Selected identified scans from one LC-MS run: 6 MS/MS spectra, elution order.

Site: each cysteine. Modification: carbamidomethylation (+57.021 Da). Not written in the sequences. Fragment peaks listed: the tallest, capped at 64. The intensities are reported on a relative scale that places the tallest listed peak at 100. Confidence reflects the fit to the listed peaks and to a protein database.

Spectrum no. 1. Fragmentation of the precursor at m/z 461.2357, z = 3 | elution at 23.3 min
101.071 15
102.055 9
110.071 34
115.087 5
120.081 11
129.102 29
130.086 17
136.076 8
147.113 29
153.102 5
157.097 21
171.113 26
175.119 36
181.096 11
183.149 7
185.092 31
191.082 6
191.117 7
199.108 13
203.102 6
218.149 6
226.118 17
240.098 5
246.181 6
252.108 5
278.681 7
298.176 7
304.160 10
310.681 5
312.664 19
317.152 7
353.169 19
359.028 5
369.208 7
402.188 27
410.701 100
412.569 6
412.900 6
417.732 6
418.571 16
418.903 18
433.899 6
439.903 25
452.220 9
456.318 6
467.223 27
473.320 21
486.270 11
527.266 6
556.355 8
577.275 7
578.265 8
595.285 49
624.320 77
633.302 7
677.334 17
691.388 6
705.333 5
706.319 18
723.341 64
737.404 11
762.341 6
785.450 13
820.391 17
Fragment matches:
102.055: immonium E
129.102: y1-18
130.086: y1-17
147.113: y1
278.681: y5-64^2+
310.681: y5^2+
317.152: b5^2+
439.903: prec-64^3+
473.320: y4
486.270: b4
556.355: y5-64
633.302: b5
762.341: b6
Likeliest peptide: LRSEM[Oxidation]EM[Oxidation]GLRK 90%

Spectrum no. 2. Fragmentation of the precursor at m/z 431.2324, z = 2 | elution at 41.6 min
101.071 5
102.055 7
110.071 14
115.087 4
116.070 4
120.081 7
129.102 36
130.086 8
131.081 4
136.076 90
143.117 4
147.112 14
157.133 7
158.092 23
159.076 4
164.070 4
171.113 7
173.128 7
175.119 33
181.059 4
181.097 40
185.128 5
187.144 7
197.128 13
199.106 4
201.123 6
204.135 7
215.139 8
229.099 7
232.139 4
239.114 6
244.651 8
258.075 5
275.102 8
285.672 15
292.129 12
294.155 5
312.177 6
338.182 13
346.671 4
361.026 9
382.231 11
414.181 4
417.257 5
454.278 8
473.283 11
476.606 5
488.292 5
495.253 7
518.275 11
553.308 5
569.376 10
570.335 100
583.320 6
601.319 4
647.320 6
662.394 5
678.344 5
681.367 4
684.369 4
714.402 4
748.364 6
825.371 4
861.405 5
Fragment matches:
101.071: immonium Q
136.076: immonium Y
143.117: internal GL-28
158.092: y1-17
171.113: internal GL
175.119: y1
275.102: b2-17
285.672: y6^2+
292.129: b2
473.283: y5
553.308: y6-17
570.335: y6
681.367: y7-17
Likeliest peptide: YQPGAGLR 85%

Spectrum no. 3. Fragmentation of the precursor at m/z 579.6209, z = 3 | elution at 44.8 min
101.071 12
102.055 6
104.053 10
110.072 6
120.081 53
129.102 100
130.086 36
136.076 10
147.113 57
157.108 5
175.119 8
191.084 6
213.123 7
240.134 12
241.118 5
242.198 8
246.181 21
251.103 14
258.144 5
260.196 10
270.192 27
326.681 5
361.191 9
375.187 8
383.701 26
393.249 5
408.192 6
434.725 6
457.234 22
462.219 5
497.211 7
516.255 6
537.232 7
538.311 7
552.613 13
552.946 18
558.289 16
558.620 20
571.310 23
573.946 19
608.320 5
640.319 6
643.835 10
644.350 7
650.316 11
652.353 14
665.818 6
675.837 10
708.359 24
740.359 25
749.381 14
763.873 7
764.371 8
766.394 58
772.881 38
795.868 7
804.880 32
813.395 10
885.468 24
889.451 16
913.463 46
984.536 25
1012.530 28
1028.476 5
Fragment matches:
102.055: immonium E
104.053: immonium M
129.102: y1-18
130.086: y1-17
147.113: y1
240.134: b2-18
241.118: b2-17
258.144: b2
260.196: y2
558.289: prec-64^3+
558.620: prec-64^3+ isotope
573.946: prec-17^3+
608.320: y11-64^2+
640.319: y11^2+
643.835: y12-64^2+
665.818: b12^2+
675.837: y12^2+
708.359: y13-64^2+
740.359: y13^2+
772.881: y14-64^2+
795.868: b14^2+
804.880: y14^2+
Likeliest peptide: KEEAGSLRNEESM[Oxidation]LK 99%
Probably co-isolated: RIPGNNNFVK (2+), giving y2 246.181, b2 270.192, y3 393.249, b5 538.311, b6 652.353, b7 766.394, y8 889.451, b8 913.463, b9 1012.530

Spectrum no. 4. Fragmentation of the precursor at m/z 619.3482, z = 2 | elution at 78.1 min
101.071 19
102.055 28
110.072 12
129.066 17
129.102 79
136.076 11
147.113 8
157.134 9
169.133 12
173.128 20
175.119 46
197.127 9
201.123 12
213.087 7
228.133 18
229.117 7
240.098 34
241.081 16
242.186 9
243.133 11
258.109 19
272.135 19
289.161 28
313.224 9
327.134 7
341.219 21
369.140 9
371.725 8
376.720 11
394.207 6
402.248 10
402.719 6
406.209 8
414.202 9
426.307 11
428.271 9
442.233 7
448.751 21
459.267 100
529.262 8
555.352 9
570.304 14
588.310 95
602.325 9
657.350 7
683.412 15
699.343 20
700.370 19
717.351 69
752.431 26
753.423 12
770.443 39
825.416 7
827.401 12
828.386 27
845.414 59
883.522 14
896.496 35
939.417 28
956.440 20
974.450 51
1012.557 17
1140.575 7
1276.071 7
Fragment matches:
102.055: immonium E
110.072: immonium H
175.119: y1
242.186: b2
313.224: b3
426.307: b4
555.352: b5
Likeliest peptide: KLALELEHER 90%
Probably co-isolated: LKAIEQSIEQEEGLNR (3+), giving y2 289.161, y3 402.248, y4 459.267, y5 588.310, b6 683.412, y6 717.351, b7 770.443, y7 845.414, b8 883.522, y8 974.450

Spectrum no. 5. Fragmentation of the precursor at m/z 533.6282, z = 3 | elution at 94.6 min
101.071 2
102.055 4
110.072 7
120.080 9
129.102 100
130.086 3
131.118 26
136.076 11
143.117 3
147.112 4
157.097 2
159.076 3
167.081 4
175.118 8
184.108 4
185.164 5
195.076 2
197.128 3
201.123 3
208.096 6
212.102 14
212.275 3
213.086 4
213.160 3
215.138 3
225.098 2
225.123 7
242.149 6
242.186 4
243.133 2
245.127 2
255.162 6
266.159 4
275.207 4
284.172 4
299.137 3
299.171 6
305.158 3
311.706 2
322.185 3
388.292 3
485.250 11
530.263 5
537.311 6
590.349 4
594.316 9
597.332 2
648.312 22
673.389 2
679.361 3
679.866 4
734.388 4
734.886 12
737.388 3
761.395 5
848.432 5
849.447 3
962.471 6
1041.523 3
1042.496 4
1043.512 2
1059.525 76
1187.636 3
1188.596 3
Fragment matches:
101.071: immonium Q
120.080: immonium F
136.076: immonium Y
175.118: y1
184.108: internal PN-28
201.123: internal SL
212.102: internal PN
225.123: b2-17
242.149: b2
242.186: internal LK
243.133: y3^2+
299.137: internal PNS
299.171: b3
305.158: y2-17
322.185: y2
485.250: y3
530.263: y8^2+
594.316: y9^2+
648.312: y4
679.361: y11^2+
679.866: y11^2+ isotope
734.388: y12-18^2+
734.886: y12-17^2+
761.395: y5
848.432: y6
962.471: y7
1041.523: y8-18
1042.496: y8-17
1059.525: y8
Likeliest peptide: LQGLKPNSLYYFR 99%

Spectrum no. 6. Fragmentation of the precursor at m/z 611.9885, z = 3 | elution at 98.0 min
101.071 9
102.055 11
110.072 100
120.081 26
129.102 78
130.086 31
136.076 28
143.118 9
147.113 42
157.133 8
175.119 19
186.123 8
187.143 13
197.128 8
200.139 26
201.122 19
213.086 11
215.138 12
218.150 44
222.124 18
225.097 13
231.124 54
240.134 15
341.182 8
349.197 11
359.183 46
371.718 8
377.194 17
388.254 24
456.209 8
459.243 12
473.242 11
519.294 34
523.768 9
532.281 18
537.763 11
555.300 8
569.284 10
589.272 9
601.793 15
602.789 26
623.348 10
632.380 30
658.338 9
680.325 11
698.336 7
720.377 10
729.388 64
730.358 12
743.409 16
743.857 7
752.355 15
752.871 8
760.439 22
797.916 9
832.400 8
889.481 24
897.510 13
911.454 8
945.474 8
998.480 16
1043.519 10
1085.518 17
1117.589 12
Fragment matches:
101.071: immonium Q
102.055: immonium E
110.072: immonium H
129.102: y1-18
130.086: y1-17
147.113: y1
200.139: y2-18
201.122: y2-17
213.086: internal PD
218.150: y2
222.124: b2-18
240.134: b2
341.182: internal PDK
349.197: a3
359.183: b6^2+
377.194: b3
388.254: y4
456.209: internal PDKD
473.242: b8^2+
519.294: y5
532.281: y14^3+
537.763: b9^2+
589.272: b5
601.793: b10^2+
623.348: y11^2+
632.380: y6
658.338: b11^2+
698.336: internal PDKDLE
720.377: y13-18^2+
729.388: y13^2+
743.409: y7-17
743.857: b13-17^2+
760.439: y7
797.916: y14^2+
832.400: b7
889.481: y8
945.474: b8
1117.589: y10
Likeliest peptide: [Gln->pyro-Glu]-QKHPDKDLEQLMGIAK 99%

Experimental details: organism=Mus musculus. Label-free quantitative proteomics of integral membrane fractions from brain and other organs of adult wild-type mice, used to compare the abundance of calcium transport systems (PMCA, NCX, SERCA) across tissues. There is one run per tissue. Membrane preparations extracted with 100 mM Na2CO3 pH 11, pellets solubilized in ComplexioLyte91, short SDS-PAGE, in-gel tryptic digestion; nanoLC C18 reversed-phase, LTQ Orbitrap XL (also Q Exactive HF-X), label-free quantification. The digesting enzyme was trypsin.